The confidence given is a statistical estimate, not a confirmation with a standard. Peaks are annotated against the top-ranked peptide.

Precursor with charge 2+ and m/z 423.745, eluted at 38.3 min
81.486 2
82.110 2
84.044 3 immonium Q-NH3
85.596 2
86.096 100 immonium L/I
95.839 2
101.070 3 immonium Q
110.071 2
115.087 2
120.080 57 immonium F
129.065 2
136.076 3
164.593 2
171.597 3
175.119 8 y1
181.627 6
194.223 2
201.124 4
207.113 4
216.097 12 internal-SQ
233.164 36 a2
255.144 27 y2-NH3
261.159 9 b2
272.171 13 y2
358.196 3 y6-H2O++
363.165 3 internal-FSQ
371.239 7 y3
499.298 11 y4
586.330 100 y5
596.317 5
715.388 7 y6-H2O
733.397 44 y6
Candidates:
1) IFSQVPR: 0.99
Elemental formula: C39H63N11O10
Calculated mass: 845.4759 Da
Bonds covered: 6 of 6
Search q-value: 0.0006

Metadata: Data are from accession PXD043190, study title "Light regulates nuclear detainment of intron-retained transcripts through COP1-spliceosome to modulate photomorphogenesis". The biological material was derived from Arabidopsis thaliana. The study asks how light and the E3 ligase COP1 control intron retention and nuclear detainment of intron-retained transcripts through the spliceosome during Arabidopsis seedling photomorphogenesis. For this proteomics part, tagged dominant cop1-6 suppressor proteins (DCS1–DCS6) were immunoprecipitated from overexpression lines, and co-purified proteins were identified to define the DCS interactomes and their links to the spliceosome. Sample details: genotype: DCS1 overexpression (YFP tag); treatment: immunoprecipitation bait DCS1 (YFP tag). Digested with trypsin. How were the spectra acquired? On Orbitrap Fusion, using HCD.